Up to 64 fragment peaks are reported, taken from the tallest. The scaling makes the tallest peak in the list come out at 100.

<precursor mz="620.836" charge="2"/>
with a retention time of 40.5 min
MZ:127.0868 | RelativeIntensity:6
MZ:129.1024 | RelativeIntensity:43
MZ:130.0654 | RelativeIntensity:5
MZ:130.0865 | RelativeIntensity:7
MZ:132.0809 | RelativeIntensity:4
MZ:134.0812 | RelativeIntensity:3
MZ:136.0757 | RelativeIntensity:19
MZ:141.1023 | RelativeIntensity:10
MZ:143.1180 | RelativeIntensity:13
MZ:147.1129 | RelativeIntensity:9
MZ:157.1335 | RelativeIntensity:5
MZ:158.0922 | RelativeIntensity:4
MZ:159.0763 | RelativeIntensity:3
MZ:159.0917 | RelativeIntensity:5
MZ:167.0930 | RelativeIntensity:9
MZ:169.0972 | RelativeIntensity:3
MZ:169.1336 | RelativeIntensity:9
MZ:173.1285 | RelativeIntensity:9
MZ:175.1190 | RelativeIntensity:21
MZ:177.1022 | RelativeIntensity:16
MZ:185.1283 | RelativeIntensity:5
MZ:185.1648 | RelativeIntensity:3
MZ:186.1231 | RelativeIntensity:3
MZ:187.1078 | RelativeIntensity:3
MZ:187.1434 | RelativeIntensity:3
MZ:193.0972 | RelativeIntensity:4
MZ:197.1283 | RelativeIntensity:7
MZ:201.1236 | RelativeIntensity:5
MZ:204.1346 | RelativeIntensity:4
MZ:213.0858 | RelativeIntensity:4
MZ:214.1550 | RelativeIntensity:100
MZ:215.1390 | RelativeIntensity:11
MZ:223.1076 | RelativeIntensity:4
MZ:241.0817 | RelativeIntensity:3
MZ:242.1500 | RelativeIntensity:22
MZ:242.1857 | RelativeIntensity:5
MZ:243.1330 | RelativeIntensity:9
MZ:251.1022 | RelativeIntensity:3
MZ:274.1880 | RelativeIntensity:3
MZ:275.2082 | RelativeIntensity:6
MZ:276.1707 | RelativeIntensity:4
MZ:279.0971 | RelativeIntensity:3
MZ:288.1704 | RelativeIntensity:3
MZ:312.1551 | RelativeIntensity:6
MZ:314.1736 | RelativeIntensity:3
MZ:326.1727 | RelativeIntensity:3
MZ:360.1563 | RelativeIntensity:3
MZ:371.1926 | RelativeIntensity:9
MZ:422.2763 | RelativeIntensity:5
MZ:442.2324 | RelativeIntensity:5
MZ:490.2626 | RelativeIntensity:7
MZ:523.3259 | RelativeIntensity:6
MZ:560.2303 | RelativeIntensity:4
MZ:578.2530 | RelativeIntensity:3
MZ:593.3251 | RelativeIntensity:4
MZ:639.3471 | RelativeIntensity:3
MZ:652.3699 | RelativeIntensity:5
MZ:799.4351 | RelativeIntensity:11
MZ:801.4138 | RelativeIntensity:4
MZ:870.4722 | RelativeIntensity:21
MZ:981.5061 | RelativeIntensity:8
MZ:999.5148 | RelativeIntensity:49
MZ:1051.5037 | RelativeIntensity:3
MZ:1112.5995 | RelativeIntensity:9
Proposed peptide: (cam)-ALEAFETFKK, moderate
Fragment assignments:
mz,ion
147.1129,y1
275.2082,y2
422.2763,y3
523.3259,y4
652.3699,y5
799.4351,y6
870.4722,y7
999.5148,y8
1112.5995,y9
242.1500,b2
371.1926,b3
442.2324,b4
129.1024,y1-H2O
130.0865,y1-NH3
981.5061,y8-H2O
214.1550,a2
215.1390,internal LE-CO
243.1330,internal LE
276.1707,internal FK
314.1736,internal LEA

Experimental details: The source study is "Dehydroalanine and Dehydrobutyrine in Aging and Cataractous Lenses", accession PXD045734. Taxonomy: Homo sapiens. Recorded for this sample: material: lens fiber cells; extract: urea-insoluble fraction; lens region: cortex. Cleaved with trypsin. Instrument used: Q Exactive. Fragmentation used: HCD.